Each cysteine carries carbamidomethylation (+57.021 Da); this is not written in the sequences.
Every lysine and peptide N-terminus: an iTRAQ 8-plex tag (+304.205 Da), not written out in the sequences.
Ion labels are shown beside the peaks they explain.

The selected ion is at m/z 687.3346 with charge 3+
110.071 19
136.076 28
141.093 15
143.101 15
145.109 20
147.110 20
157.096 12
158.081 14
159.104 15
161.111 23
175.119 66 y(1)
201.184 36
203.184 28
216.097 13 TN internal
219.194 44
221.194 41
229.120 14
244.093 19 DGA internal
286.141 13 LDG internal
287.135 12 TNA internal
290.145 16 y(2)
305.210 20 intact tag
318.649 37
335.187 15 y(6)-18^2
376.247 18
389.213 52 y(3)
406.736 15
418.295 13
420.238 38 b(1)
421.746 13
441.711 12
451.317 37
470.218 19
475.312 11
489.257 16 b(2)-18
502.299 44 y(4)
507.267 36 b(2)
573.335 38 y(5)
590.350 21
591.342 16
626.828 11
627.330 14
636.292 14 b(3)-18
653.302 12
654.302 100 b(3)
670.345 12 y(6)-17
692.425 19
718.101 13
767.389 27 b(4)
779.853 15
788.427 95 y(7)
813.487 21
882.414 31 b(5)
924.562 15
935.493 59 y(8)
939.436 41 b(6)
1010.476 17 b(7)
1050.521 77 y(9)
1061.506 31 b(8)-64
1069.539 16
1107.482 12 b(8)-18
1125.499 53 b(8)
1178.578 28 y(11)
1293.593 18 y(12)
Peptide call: DSM[+15.9949]LDGADFTNAIVDR
Probability: 99%
Close rivals: none in contention
Modifications: oxidation on M3
Formula: C79[13C]7H138N23[15N]O32S
Error: -0.7 ppm
Intensity explained: 59%
Backbone bonds with an ion: 14 of 15
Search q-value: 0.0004
Protein match: Thylakoid lumenal 17.4 kDa protein, chloroplastic (PHATRDRAFT_55176, B7GDP8)
Residues: 150-165
Species: Phaeodactylum tricornutum

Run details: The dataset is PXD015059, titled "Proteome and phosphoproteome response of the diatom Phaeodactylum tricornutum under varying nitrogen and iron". Species sampled: Phaeodactylum tricornutum. Experimental condition: material: cells. Proteins were digested with trypsin. Data acquired on LTQ Orbitrap Velos.